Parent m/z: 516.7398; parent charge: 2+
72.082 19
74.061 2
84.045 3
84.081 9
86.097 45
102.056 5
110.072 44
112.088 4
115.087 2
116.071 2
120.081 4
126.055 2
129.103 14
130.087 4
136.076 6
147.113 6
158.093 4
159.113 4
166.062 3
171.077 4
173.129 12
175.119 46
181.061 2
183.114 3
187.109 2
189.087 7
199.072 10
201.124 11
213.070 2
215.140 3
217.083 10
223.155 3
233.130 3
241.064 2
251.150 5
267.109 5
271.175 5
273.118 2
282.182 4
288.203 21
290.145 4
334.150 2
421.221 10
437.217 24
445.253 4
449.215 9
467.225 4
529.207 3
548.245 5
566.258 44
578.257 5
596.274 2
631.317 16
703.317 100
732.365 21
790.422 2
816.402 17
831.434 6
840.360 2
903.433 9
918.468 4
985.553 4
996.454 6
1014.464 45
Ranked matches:
- ESLHEFDR, 99%
Formula: C44H65N13O16 | Precursor error: -2.1 ppm | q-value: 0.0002 | Observed mass: 1031.465 Da
Labelled peaks:
  84.045 E-H2O immonium
  86.097 L/I immonium
  102.056 a1
  110.072 H immonium
  112.088 R-NH3 immonium
  120.081 F immonium
  158.093 y1-NH3
  173.129 int. SL-CO
  175.119 y1
  183.114 int. SL-H2O
  189.087 a2
  199.072 b2-H2O
  201.124 int. SL
  217.083 b2
  223.155 int. LH-CO
  251.150 int. LH
  267.109 int. HE
  273.118 y2-NH3
  290.145 y2
  437.217 y3
  449.215 b4-H2O
  467.225 b4
  529.207 int. HEFD
  548.245 y4-H2O
  566.258 y4
  578.257 b5-H2O
  596.274 b5
  703.317 y5
  816.402 y6
  840.360 b7-H2O
  903.433 y7

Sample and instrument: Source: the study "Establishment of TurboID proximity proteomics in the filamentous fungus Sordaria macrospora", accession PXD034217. Biological source: Sordaria macrospora. Sample details: material: mycelium; medium: Sordaria Westergaard's medium with 50 nM biotin and 40 mg/L arginine; time: 4 days growth; treatment: biotin boost 10 µM, 30 min; extract: biotin affinity purification (Strep-Tactin). Digestion was done with trypsin. Instrument of acquisition: Q Exactive HF. Peaks come from MaxQuant's processed lists, in which most multiply charged fragments are given as 1+.